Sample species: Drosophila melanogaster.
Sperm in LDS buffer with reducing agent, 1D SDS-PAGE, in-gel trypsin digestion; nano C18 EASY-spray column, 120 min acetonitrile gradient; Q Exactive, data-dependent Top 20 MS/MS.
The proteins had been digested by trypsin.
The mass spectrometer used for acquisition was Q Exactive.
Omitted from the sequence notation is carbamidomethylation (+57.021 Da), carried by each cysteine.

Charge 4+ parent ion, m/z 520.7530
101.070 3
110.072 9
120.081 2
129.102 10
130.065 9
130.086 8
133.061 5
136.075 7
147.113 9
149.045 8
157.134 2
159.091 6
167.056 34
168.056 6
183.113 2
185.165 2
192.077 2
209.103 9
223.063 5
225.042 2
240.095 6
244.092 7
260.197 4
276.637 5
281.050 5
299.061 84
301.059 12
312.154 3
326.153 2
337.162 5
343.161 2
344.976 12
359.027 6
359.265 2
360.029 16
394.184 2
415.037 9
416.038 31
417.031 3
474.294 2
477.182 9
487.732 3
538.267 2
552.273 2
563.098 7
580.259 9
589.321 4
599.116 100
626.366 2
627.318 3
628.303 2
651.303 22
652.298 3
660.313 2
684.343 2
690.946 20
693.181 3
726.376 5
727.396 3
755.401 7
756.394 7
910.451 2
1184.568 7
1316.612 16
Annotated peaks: {"immonium Q": 101.07, "immonium H": 110.07, "y1-H2O": 129.10, "y1-NH3": 130.09, "y1": 147.11, "immonium W": 159.09, "b2": 209.10, "y2": 260.20, "b6++": 326.15, "b3": 337.16, "int(DQV)": 343.16, "y3": 359.27, "b4": 394.18, "y4": 474.29, "y8++": 487.73, "b5": 580.26, "y5": 589.32, "b6": 651.30, "y6": 726.38, "y10-NH3": 1184.57, "y11": 1316.61}
Proposed peptide: AHQGWALDQVTM(ox)HN(deam)DVLK [very strong, 99%]
Chemical formula: C90H138N26O29S
Calculated mass: 2078.9844 Da
From protein: Male fertility factor kl3 (kl-3, A8Y5B7)
Location: 4470-4487
Organism: Drosophila melanogaster